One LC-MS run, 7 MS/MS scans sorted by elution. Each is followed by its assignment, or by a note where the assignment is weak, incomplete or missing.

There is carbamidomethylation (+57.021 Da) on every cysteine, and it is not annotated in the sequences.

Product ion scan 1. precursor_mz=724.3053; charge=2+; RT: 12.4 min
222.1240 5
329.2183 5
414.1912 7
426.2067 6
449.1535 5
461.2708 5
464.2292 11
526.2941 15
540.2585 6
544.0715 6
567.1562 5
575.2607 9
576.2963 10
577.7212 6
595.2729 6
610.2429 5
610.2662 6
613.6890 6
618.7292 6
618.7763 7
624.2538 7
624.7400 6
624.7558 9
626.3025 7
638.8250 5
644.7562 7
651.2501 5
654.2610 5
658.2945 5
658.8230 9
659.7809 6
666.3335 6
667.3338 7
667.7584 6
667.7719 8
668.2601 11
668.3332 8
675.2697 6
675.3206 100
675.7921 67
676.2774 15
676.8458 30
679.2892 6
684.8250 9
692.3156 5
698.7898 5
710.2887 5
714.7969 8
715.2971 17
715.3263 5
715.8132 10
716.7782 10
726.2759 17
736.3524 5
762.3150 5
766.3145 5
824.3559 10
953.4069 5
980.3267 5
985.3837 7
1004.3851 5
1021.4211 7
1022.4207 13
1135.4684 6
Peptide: LSKS(+79.97)QNDMTSEK 99%
Fragment ions: {"y4": 464.2292, "y5": 595.2729, "y6": 710.2887, "y7": 824.3559, "y10^2": 624.2538, "y11^2": 667.7719, "b3": 329.2183, "b11^2": 651.2501, "y9-H3PO4": 1021.4211, "y10-H3PO4^2": 575.2607, "y11-H3PO4^2": 618.7763, "b5-H3PO4": 526.2941, "b10-H2O^2": 577.7212, "p-H3PO4^2": 675.3206, "p-H2O^2": 715.2971, "y10^2 iso1": 624.7558}

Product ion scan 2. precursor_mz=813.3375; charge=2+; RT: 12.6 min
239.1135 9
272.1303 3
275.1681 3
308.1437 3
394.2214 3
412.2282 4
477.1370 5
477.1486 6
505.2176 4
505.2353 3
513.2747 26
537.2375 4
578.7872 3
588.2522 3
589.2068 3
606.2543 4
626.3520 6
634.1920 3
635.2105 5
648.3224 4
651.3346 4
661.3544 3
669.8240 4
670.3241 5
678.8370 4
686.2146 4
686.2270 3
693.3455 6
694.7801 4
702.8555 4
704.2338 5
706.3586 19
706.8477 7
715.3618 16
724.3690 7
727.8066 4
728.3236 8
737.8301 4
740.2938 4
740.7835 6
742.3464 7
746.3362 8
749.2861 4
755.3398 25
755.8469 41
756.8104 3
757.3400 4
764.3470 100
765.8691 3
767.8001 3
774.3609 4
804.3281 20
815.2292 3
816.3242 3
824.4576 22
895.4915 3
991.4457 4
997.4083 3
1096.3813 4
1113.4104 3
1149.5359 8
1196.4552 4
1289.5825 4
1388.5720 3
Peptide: THS(+79.97)AGTS(+79.97)PTITHQK 90%; T(+79.97)HSAGTS(+79.97)PTITHQK 5%
Fragment ions (first sequence): {"y2": 275.1681, "y3": 412.2282, "y4": 513.2747, "y5": 626.3520, "y7": 824.4576, "y8": 991.4457, "y10": 1149.5359, "b2": 239.1135, "b4": 477.1486, "b6": 635.2105, "b10": 1113.4104, "b13^2": 740.2938, "y12-H3PO4": 1289.5825, "b6-H3PO4": 537.2375, "b7-H3PO4": 704.2338, "b11-H2O": 1196.4552, "p-H3PO4^2": 764.3470, "p-H2O^2": 804.3281}

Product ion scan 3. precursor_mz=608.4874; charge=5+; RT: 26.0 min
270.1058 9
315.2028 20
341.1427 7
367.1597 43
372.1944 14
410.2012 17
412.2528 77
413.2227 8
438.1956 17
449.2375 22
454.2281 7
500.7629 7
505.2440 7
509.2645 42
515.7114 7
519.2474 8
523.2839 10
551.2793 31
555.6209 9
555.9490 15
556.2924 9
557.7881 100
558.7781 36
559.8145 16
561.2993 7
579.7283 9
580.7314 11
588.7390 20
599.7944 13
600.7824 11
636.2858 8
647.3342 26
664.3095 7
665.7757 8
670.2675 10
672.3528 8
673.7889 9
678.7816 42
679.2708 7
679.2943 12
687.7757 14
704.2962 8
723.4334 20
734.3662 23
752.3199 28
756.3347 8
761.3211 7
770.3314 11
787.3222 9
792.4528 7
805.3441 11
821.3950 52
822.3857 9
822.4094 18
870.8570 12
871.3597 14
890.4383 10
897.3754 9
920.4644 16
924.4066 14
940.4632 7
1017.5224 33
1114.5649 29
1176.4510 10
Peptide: NSQKHS(+79.97)PTSEPTPPGDALPPVSSPHTHR 65%; NS(+79.97)QKHSPTSEPTPPGDALPPVSSPHTHR 15%
Fragment ions (first sequence): {"y3": 413.2227, "y5": 647.3342, "y6": 734.3662, "y7": 821.3950, "y8": 920.4644, "y9": 1017.5224, "y9^2": 509.2645, "y10": 1114.5649, "y10^2": 557.7881, "y10^3": 372.1944, "y16^3": 555.6209, "b10": 1176.4510, "b10^2": 588.7390, "b12^2": 687.7757, "b16^2": 870.8570, "b6-H3PO4": 664.3095, "b9-NH3^2": 515.7114, "b10-H2O^2": 579.7283, "b12-H2O^2": 678.7816, "b12-NH3^2": 679.2708, "b17-H2O^2": 897.3754, "internal PGD": 270.1058, "internal PGDA": 341.1427, "internal PPGD": 367.1597, "internal PPGDA": 438.1956, "internal PGDAL": 454.2281, "internal PPGDAL": 551.2793, "b16^2 iso1": 871.3597}

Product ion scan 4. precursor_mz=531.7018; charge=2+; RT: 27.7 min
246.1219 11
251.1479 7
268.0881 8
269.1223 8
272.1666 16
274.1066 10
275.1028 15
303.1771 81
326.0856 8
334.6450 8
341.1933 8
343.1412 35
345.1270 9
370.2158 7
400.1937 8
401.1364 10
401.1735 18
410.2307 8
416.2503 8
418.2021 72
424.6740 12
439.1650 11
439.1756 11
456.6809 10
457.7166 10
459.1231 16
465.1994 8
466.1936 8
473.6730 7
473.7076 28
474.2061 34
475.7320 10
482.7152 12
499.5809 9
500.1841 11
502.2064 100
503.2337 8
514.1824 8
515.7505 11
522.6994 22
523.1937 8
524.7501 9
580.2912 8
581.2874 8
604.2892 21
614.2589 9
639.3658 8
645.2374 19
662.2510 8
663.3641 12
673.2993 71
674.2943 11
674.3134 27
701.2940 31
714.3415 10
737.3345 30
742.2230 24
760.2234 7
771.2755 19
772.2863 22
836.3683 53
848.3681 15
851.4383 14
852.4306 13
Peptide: QYS(+79.97)WDQR 99%
Fragment ions: {"y2": 303.1771, "y3": 418.2021, "y4": 604.2892, "y5": 771.2755, "b3": 459.1231, "b5": 760.2234, "y3-H2O": 400.1937, "y3-NH3": 401.1735, "y5-H3PO4": 673.2993, "y6-H3PO4": 836.3683, "b2-NH3": 275.1028, "b5-H3PO4": 662.2510, "b5-H2O": 742.2230, "p-H3PO4^2": 482.7152, "p-H2O^2": 522.6994, "p-NH3^2": 523.1937}

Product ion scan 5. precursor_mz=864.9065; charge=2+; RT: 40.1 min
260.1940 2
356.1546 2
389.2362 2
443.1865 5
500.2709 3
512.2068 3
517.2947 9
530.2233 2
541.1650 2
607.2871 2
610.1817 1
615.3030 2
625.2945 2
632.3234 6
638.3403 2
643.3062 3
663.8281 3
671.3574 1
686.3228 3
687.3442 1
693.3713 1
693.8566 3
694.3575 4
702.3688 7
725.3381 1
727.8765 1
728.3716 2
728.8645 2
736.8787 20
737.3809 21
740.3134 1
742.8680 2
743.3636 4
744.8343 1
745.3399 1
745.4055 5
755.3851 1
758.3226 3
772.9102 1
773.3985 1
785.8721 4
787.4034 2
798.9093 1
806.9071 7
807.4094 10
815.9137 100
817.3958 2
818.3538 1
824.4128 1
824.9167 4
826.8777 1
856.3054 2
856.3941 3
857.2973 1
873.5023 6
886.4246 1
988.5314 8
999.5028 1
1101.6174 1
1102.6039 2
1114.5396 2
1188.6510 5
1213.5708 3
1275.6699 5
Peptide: SAS(+79.97)QSSLDKLDQELK 98%
Fragment ions: {"y2": 260.1940, "y3": 389.2362, "y4": 517.2947, "y5": 632.3234, "y6": 745.4055, "y7": 873.5023, "y8": 988.5314, "y9": 1101.6174, "y10": 1188.6510, "y11": 1275.6699, "y11^2": 638.3403, "y12^2": 702.3688, "y13^2": 785.8721, "b5": 541.1650, "b8": 856.3054, "y4-NH3": 500.2709, "y5-NH3": 615.3030, "y6-NH3": 728.3716, "y12-H2O^2": 693.3713, "y12-NH3^2": 693.8566, "y13-H3PO4^2": 736.8787, "b4-H3PO4": 356.1546, "b5-H3PO4": 443.1865, "b6-H3PO4": 530.2233, "b6-H2O": 610.1817, "b7-H3PO4": 643.3062, "b8-H3PO4": 758.3226, "b9-H3PO4": 886.4246, "b10-H3PO4": 999.5028, "b11-H3PO4": 1114.5396, "b13-H3PO4^2": 686.3228, "b14-H3PO4^2": 742.8680, "p-H3PO4^2": 815.9137, "p-NH3^2": 856.3941, "y12-NH3^2 iso1": 694.3575, "y13-H3PO4^2 iso1": 737.3809}

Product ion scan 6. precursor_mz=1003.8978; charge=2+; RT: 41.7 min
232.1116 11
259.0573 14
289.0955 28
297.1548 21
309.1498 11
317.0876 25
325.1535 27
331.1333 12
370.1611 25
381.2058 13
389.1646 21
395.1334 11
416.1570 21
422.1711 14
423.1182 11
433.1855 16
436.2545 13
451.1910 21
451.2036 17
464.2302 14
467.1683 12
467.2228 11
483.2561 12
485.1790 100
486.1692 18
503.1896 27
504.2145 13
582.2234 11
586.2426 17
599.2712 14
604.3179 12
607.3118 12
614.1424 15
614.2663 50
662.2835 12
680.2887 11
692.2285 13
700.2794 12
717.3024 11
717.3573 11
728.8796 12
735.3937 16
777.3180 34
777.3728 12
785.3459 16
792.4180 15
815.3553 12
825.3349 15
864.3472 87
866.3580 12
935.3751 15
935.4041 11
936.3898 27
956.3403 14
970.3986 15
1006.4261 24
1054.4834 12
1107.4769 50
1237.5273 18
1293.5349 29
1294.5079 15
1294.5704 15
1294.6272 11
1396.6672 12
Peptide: S(+79.97)SCVSLGETAASYYGSCK 40%; SS(+79.97)CVSLGETAASYYGSCK 30%; SSCVS(+79.97)LGETAASYYGSCK 30%
Fragment ions (first sequence): {"y4": 451.1910, "y5": 614.2663, "y6": 777.3180, "y7": 864.3472, "y8": 935.4041, "y9": 1006.4261, "y10": 1107.4769, "y12": 1293.5349, "y4-H2O": 433.1855, "b3-H3PO4": 317.0876, "b4-H3PO4": 416.1570, "b5-H3PO4": 503.1896}

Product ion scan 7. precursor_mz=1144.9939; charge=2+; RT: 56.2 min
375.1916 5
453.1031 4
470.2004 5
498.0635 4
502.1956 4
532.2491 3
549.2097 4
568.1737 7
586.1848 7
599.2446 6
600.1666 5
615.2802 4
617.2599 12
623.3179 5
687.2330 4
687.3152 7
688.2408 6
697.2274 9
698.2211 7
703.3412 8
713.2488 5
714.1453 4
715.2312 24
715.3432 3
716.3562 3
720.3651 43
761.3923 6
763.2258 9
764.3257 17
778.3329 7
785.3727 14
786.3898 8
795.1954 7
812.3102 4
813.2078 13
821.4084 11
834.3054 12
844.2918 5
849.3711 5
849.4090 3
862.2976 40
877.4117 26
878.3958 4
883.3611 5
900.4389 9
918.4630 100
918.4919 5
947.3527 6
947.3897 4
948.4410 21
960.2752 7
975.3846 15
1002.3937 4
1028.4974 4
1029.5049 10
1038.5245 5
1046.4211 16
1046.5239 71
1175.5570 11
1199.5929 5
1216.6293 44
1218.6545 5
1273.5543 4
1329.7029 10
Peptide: VYS(+79.97)S(+79.97)SEFLAVQPTPTFAER 35%; VYS(+79.97)SS(+79.97)EFLAVQPTPTFAER 20%; VYSS(+79.97)S(+79.97)EFLAVQPTPTFAER 15%; VY(+79.97)SS(+79.97)SEFLAVQPTPTFAER 10%
Fragment ions (first sequence): {"y5": 623.3179, "y6": 720.3651, "y7": 821.4084, "y8": 918.4630, "y9": 1046.5239, "y11": 1216.6293, "y12": 1329.7029, "b6": 813.2078, "b7": 960.2752, "y6-NH3": 703.3412, "y9-NH3": 1029.5049, "y11-NH3": 1199.5929, "b5-H3PO4": 586.1848, "b6-H3PO4": 715.2312, "b6-H2O": 795.1954, "b7-H3PO4": 862.2976, "b8-H3PO4": 975.3846, "b9-H3PO4": 1046.4211, "b11-H3PO4": 1273.5543, "internal YS(+79.97)S(+79.97)": 498.0635}

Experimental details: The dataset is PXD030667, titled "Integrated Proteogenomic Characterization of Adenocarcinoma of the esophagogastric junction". Sample: Homo sapiens. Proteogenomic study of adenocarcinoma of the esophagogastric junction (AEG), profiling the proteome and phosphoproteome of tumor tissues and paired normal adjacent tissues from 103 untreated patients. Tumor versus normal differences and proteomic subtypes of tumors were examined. enzyme=trypsin. Acquisition instrument: autoflex.